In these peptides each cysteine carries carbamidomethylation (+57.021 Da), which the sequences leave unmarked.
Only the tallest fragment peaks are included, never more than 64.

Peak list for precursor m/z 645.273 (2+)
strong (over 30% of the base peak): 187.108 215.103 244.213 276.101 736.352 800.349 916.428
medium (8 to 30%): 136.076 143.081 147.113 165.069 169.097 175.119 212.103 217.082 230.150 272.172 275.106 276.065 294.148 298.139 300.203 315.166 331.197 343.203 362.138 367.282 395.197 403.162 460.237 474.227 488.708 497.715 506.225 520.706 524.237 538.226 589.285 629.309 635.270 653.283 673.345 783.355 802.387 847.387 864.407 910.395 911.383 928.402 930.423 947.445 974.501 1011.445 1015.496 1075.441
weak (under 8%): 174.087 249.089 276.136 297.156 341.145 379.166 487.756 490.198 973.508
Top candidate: DVM[Oxidation]QFEETM[Oxidation]K, confident, 99%
Mods: oxidation on M3 and oxidation on M9 | Theoretical neutral mass: 1288.5315 Da | Bond coverage: 8 of 9 | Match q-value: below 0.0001 | Species: Entamoeba histolytica | Precursor neutral mass: 1288.531 Da | Order taken from the database: D1-V2
What each peak is: y1 147.113, y2 294.148, y3 395.197, y4 524.237, y5 653.283, y6 800.349, y7 928.402, y8 1075.441, y8^2 538.226, b2 215.103, b3 362.138, b4 490.198, y2-CH4SO 230.150, y2-H2O 276.136, y3-CH4SO 331.197, y4-CH4SO 460.237, y4-H2O 506.225, y5-CH4SO 589.285, y5-H2O 635.270, y6-CH4SO 736.352, y7-CH4SO 864.407, y7-H2O 910.395, y7-NH3 911.383, y8-CH4SO 1011.445, b3-CH4SO 298.139, a2 187.108, internal TM[Oxidation] 249.089, internal M[Oxidation]Q 276.101
Probably mixed in: DCVNEQCIPR [z=2] - y1 175.119, y2 272.172, b2 276.065, y5 673.345, y6 802.387, y7 916.428, y8 1015.496

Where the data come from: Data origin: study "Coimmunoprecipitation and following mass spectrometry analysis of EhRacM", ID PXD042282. In terms of species, the sample is from Entamoeba histolytica HM-1:IMSS. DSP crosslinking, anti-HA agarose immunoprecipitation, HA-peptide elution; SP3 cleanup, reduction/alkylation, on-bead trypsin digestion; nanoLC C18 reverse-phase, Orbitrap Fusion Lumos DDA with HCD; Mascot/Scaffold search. Experimental condition: strain: HM-1:IMSS; material: trophozoites; genotype: HA-EhRacM overexpression; treatment: DSP crosslinking; medium: BIS medium; extract: anti-HA co-immunoprecipitation eluate. Peptides were generated by digestion with trypsin. Which instrument? Orbitrap Fusion Lumos.